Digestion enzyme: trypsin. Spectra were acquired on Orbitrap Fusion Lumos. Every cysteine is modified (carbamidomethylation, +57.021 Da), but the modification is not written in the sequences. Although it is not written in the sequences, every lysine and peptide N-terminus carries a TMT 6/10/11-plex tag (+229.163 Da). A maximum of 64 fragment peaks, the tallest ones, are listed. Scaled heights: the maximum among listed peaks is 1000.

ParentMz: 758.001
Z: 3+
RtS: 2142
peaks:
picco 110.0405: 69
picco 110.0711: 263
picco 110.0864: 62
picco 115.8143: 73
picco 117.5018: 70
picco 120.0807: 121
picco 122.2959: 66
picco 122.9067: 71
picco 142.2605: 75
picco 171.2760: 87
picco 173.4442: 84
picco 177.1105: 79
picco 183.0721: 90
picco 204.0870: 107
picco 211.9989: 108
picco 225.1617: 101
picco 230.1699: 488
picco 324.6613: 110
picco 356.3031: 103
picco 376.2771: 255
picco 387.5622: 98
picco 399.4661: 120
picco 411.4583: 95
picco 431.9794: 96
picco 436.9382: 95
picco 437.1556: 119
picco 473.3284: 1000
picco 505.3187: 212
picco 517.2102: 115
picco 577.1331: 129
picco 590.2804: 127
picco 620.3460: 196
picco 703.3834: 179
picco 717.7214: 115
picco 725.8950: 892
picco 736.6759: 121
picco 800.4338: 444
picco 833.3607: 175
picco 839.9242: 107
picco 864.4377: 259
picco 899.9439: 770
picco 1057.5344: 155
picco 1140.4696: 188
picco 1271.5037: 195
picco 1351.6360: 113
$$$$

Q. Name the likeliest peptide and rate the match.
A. CAEENCFMHPM(+15.99)DEK [99%]

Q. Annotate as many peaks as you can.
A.
110.0711 H immonium
120.0807 F immonium
230.1699 whole tag
376.2771 y1
505.3187 y2
590.2804 b3
620.3460 y3
703.3834 y4-CH4SO
800.4338 y5-CH4SO
833.3607 b5
864.4377 y5
1140.4696 b7
1271.5037 b8

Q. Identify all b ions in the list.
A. b3, b5, b7 and b8.

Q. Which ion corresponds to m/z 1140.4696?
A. mz=1140.4696; ion=b7; description=the first 7 residues (CAEENCF), charge 1+